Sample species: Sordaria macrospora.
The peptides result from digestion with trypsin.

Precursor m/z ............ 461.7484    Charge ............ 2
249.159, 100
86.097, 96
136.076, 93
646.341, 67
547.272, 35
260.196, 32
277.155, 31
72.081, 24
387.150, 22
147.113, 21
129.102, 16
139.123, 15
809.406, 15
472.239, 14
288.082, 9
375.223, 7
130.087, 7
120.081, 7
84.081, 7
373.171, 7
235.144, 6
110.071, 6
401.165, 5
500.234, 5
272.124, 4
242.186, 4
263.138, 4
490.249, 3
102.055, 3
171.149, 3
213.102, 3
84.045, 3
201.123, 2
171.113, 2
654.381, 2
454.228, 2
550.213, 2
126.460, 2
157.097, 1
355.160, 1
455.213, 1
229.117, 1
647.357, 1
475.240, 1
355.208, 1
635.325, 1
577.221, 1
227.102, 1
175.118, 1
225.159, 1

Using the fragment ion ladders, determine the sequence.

Precursor record: m/z 461.7484 | charge 2+ | neutral mass 921.482 Da.

y ions read from the C-terminal end; the starting point is water plus a proton (19.018):
y1 147.113: +128.095 = K
y2 260.196: +113.083 = L/I
y3 375.223: +115.027 = D
y4 490.249: +115.026 = D
y5 547.272: +57.023 = G
y6 646.341: +99.069 = V
y7 809.406: +163.065 = Y
The gap from the last y ion to the whole peptide (MH+) is 113.08, which corresponds to L/I

The peptide comes out as LYVGDDIK, calculated mass 921.481 Da. The mass differences alone cannot distinguish L from I.

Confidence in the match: 99%
Marked peaks: 72.081 = imm. V; 84.081 = imm. K-NH3; 86.097 = imm. L/I; 129.102 = y1-H2O+; 130.087 = y1-NH3+; 136.076 = imm. Y; 147.113 = y1+; 157.097 = VG internal; 201.123 = DI-CO internal; 229.117 = DI internal; 235.144 = YV-CO internal; 242.186 = y2-H2O+; 249.159 = a2+; 260.196 = y2+; 263.138 = YV internal; 272.124 = VGD internal; 277.155 = b2+; 288.082 = GDD internal; 375.223 = y3+; 387.150 = VGDD internal; 401.165 = GDDI internal; 472.239 = y4-H2O+; 490.249 = y4+; 547.272 = y5+; 646.341 = y6+; 809.406 = y7+